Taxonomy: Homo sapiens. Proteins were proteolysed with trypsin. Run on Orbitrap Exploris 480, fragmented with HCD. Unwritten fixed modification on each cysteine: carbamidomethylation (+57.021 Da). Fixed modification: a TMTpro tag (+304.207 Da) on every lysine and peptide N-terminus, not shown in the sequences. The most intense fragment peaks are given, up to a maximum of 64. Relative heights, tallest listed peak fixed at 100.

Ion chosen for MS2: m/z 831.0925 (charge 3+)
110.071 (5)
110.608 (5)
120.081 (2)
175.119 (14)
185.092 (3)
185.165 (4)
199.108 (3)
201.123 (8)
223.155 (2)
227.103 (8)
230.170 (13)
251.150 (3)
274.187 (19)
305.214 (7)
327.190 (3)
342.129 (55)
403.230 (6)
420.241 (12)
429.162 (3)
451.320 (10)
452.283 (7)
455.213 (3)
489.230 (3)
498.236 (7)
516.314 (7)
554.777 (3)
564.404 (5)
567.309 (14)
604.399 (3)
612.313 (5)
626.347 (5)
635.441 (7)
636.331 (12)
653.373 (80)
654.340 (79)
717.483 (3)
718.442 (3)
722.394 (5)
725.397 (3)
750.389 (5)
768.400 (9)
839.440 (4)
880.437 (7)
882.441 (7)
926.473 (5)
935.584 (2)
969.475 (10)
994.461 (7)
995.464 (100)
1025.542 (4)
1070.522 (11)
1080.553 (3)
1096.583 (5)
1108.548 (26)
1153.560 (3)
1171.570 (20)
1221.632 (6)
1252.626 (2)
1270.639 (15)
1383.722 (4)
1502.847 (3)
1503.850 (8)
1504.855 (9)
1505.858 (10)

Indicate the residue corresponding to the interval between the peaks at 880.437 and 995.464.
The match is aspartate (D): gap 115.027, residue mass 115.027.

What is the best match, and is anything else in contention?
DFSPEDIIVTTSNN(+0.98)HIEVR
Confidence in the match: 0.95
Other contenders: none

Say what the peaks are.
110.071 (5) immonium H
110.608 (5) n/a
120.081 (2) immonium F
175.119 (14) y1
185.092 (3) int SP
185.165 (4) n/a
199.108 (3) int PE-CO
201.123 (8) int VT
223.155 (2) int HI-CO
227.103 (8) int PE
230.170 (13) n/a
251.150 (3) int HI
274.187 (19) y2
305.214 (7) intact tag
327.190 (3) y5^2
342.129 (55) int PED
403.230 (6) y3
420.241 (12) b1
429.162 (3) int SPED
451.320 (10) n/a
452.283 (7) n/a
455.213 (3) int PEDI
489.230 (3) n/a
498.236 (7) n/a
516.314 (7) y4
554.777 (3) n/a
564.404 (5) n/a
567.309 (14) b2
604.399 (3) n/a
612.313 (5) n/a
626.347 (5) a3
635.441 (7) n/a
636.331 (12) b3-H2O
653.373 (80) y5
654.340 (79) b3
717.483 (3) n/a
718.442 (3) n/a
722.394 (5) n/a
725.397 (3) n/a
750.389 (5) y6-H2O
768.400 (9) y6
839.440 (4) n/a
880.437 (7) b5
882.441 (7) y7
926.473 (5) n/a
935.584 (2) n/a
969.475 (10) y8
994.461 (7) n/a
995.464 (100) b6
1025.542 (4) n/a
1070.522 (11) y9
1080.553 (3) a7
1096.583 (5) n/a
1108.548 (26) b7
1153.560 (3) y10-H2O
1171.570 (20) y10
1221.632 (6) b8
1252.626 (2) y11-H2O
1270.639 (15) y11
1383.722 (4) y12
1502.847 (3) n/a
1503.850 (8) n/a
1504.855 (9) n/a
1505.858 (10) n/a

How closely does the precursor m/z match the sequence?
Theoretical m/z 831.0927; mass error -0.2 ppm.

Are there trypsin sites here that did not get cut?
Zero missed sites.

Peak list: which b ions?
b1, b2, b3, b5, b6, b7 and b8.